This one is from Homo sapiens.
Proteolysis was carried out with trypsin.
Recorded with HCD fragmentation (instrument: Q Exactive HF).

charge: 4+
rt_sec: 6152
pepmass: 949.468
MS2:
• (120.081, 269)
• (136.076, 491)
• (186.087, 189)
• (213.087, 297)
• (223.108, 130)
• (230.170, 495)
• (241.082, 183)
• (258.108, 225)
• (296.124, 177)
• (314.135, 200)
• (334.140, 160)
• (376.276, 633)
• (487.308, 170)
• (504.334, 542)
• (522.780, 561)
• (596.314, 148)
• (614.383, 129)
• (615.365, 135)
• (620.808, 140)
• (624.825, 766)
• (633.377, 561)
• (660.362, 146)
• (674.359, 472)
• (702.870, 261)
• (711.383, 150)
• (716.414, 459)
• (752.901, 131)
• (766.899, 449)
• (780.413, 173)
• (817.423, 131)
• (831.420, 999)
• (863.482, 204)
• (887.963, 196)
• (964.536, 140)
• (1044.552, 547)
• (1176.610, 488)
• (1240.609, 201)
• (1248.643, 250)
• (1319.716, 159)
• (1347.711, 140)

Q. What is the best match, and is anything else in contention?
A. (+229.16)-RVEVSEDFGVGQEITSYTAQEPDTFM(+15.99)EQK(+229.16) - 0.99

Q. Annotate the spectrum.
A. 120.081 F immonium, 136.076 Y immonium, 186.087 int GQ, 213.087 int PD, 230.170 whole tag, 258.108 int QE, 296.124 int PDT-H2O, 314.135 int PDT, 376.276 y1, 487.308 y2-NH3, 504.334 y2, 522.780 b7²⁺, 596.314 b8²⁺, 614.383 b3, 615.365 y3-H2O, 620.808 y8²⁺, 624.825 b9²⁺, 633.377 y3, 674.359 b10²⁺, 702.870 b11²⁺, 716.414 y4-CH4SO, 766.899 b12²⁺, 780.413 y4, 831.420 b13²⁺, 863.482 y5-CH4SO, 887.963 b14²⁺, 964.536 y6-CH4SO, 1044.552 b7, 1176.610 y8-CH4SO, 1240.609 y8, 1248.643 b9, 1319.716 a10, 1347.711 b10

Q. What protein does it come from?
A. Cadherin-1 (CDH1, P12830), residues 492 to 520.

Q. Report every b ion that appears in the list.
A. b3, b7, b8, b9, b10, b11, b12, b13 and b14.